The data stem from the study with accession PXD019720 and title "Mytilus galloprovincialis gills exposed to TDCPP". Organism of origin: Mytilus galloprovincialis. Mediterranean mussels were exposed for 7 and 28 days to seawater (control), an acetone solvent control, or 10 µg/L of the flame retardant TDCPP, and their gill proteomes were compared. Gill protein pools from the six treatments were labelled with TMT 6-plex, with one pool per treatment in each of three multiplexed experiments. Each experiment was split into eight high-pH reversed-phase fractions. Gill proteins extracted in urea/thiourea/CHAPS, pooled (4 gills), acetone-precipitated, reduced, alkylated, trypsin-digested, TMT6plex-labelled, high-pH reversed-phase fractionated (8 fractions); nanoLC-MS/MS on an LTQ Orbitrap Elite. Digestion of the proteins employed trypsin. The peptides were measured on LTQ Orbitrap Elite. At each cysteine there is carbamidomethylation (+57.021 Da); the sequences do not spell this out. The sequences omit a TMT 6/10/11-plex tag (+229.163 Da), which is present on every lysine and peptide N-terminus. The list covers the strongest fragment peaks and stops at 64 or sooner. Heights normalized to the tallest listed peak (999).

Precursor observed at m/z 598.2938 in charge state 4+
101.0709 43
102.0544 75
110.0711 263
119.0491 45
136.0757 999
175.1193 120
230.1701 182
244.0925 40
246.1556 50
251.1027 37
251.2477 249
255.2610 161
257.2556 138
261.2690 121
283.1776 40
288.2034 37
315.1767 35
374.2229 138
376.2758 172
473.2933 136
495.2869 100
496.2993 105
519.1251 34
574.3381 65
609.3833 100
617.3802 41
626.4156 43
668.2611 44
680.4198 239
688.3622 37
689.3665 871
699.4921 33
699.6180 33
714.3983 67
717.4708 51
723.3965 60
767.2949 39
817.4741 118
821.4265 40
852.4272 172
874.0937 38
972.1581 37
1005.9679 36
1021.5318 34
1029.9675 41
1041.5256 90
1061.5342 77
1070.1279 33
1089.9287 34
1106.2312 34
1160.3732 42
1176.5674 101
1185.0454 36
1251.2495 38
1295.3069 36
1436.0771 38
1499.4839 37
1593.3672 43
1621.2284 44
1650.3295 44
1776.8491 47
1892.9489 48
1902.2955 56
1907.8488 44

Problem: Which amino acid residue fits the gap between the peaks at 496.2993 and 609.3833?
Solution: The match is leucine or isoleucine (L/I): gap 113.0840, residue mass 113.0841.

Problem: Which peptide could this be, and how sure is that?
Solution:
- SGVTDYYAQDDEHALHIAR, probability 0.99

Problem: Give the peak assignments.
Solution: y1 175.12 | y2 246.16 | y4 496.30 | y5 609.38 | y6 680.42 | y7 817.47 | y9 1061.53 | y10 1176.57 | b2 374.22 | b3 473.29 | b4 574.34 | b5 689.37 | b6 852.43 | internal QD 244.09 | imm Q 101.07 | imm E 102.05 | imm H 110.07 | imm Y 136.08 | whole tag 230.17

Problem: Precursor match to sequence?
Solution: We calculate m/z 598.2948, so the error is -1.7 ppm.

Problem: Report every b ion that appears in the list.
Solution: b2, b3, b4, b5 and b6.